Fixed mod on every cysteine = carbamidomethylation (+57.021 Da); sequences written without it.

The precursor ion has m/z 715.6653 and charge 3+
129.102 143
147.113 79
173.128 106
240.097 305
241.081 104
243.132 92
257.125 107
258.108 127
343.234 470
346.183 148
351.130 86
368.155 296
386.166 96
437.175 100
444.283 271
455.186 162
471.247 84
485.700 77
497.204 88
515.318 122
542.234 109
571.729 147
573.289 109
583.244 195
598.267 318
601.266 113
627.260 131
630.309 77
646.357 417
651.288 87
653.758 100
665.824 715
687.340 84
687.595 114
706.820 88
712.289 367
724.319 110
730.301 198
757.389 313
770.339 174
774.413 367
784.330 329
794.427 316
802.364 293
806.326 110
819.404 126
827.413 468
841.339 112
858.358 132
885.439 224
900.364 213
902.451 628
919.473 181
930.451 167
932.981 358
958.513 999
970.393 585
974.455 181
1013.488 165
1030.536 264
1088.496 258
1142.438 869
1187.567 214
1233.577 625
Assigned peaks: 343.234 [y3], 646.357 [y6], 712.289 [b6-H2O], 774.413 [y7], 757.389 [y7-NH3], 240.097 [b2-H2O], 368.155 [b3-H2O], 444.283 [y4], 1030.536 [y9], 885.439 [y8-NH3], 730.301 [b6], 583.244 [b5-H2O], 455.186 [b4-H2O], 129.102 [y1-H2O], 858.358 [b7], 258.108 [b2], 515.318 [y5], 841.339 [b7-NH3], 241.081 [b2-NH3], 386.166 [b3], 147.113 [y1]
Peptide call: EQQSQEQEQQQQMATPVK
ID confidence: very strong, 99%
Precursor error: -3.0 ppm; Bonds covered: 11 of 17; Protein match: Uncharacterized protein (PPAR00522_LOCUS13082, A0A7S0V162); Position in protein: 181-198; Neutral mass: 2143.974 Da; Order not shown by the fragments: E1-Q2, S4-E6, E8-Q9, P16-V17

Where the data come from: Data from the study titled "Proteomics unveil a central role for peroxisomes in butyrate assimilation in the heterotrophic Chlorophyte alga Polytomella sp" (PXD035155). Biological source: Polytomella sp. SAG 198.80. The sample: strain: SAG 198.80; material: cells; medium: HBP medium with butyrate (1 gC/L); time: exponential growth phase. The peptides result from digestion with trypsin. Spectrometer: Q Exactive HF.